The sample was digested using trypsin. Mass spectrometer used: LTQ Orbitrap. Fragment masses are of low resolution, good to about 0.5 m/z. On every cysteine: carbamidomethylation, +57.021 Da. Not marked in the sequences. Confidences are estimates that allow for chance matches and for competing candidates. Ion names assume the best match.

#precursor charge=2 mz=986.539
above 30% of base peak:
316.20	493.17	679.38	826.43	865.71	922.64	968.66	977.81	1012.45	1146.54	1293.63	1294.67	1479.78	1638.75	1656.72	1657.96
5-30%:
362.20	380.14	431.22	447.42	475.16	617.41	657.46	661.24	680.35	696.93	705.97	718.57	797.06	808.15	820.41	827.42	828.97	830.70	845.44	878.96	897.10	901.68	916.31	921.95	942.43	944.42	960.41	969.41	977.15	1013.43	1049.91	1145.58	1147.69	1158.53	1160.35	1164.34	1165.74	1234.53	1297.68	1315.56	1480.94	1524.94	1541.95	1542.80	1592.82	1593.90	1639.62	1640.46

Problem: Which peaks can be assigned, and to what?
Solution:
m/z 316.20: y2 +YK[+6.0201]
m/z 431.22: y3 +D
m/z 657.46: y5 +LI
m/z 1012.45: y8 +PEE
m/z 1146.54: y9 +K[+6.0201]
m/z 1293.63: y10 +F
m/z 1479.78: y11 +W
m/z 1592.82: y12 +L
m/z 797.06: y12++
m/z 865.71: y13++ +H
m/z 921.95: y14++ +I
m/z 380.14: b3 +EIH
m/z 493.17: b4 +L
m/z 679.38: b5 +W
m/z 826.43: b6 +F
m/z 960.41: b7 +K[+6.0201]
m/z 1315.56: b10 +PEE
m/z 1541.95: b12 +LI
m/z 1656.72: b13 +D
m/z 828.97: b13++
m/z 362.20: b3-H2O
m/z 475.16: b4-H2O
m/z 661.24: b5-H2O
m/z 808.15: b6-H2O
m/z 942.43: b7-H2O
m/z 1297.68: b10-H2O
m/z 1638.75: b13-H2O
m/z 977.81: p-H2O++
m/z 680.35: b5 13C
m/z 827.42: b6 13C
m/z 1013.43: y8 13C
m/z 1147.69: y9 13C
m/z 1294.67: y10 13C
m/z 1480.94: y11 13C
m/z 1542.80: b12 13C
m/z 1593.90: y12 13C
m/z 1639.62: b13-H2O 13C

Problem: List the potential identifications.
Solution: EIHLWFK[+6.0201]PEELIDYK[+6.0201]
Estimated confidence: 99%
Competing matches: none

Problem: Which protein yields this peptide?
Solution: Nucleoside diphosphate kinase B (Nme2, Q01768), residues 129 to 143 (other genes whose proteins hold it: 1).

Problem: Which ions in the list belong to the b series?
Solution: b3, b4, b5, b6, b7, b10, b12 and b13.

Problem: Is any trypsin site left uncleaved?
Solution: No.